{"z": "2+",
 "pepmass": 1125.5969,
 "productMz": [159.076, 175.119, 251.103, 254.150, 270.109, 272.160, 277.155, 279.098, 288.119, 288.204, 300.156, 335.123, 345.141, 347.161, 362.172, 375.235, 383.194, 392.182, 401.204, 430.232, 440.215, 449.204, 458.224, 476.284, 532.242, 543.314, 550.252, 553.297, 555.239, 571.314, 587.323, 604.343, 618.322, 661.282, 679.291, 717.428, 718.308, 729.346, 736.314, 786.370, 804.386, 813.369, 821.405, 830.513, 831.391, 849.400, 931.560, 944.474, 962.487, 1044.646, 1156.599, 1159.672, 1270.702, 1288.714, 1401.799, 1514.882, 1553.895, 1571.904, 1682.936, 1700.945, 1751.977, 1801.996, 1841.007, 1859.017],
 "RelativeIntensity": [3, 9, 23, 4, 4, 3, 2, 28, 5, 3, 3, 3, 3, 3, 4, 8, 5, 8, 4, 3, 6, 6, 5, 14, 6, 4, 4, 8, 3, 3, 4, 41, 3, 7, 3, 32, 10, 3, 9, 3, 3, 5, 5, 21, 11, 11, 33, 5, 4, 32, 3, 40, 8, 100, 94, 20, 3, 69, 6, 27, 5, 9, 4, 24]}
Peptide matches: {"DYLGTEGLIEDLTLIQTSLR": 0.99}
Formula: C99H164N24O35 | Precursor error: +0.1 ppm | Explained intensity: 92% | Cleavages seen: 18 of 19 | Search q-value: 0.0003 | Source protein: Phosphoenolpyruvate carboxylase (ppc, A0ABY3Z4W4) | Residues: 366-385 | Protein's organism: Streptomyces rimosus | Observed mass: 2249.179 Da | Residues whose order the peaks leave open: D1-Y2
Interpreted peaks: y1 (175.119), y2 (288.204), y3 (375.235), y4 (476.284), y5 (604.343), y6 (717.428), y7 (830.513), y8 (931.560), y9 (1044.646), y10 (1159.672), y11 (1288.714), y12 (1401.799), y13 (1514.882), y14 (1571.904), y15 (1700.945), y16 (1801.996), y17 (1859.017), b2 (279.098), b3 (392.182), b4 (449.204), b5 (550.252), b6 (679.291), b7 (736.314), b8 (849.400), b9 (962.487), y11-H2O (1270.702), y14-H2O (1553.895), y15-H2O (1682.936), y17-H2O (1841.007), b5-H2O (532.242), b6-H2O (661.282), b7-H2O (718.308), b8-H2O (831.391), b9-H2O (944.474), a2 (251.103), a8 (821.405), int(GT) (159.076), int(LGT-H2O) (254.150), int(GTE-H2O) (270.109), int(LGT) (272.160), int(YL) (277.155), int(GTE) (288.119), int(EGL) (300.156), int(GTEG) (345.141), int(LGTE) (401.204), int(IQTS) (430.232)

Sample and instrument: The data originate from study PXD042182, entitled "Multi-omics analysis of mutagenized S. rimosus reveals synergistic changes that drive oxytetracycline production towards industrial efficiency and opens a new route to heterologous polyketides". The sample is from Streptomyces rimosus subsp. rimosus. Conditions of this sample: material: cells. Protein cleavage by trypsin. Tandem mass spectra were obtained on Q Exactive HF. The software merged each recognised isotope cluster into one peak at charge 1.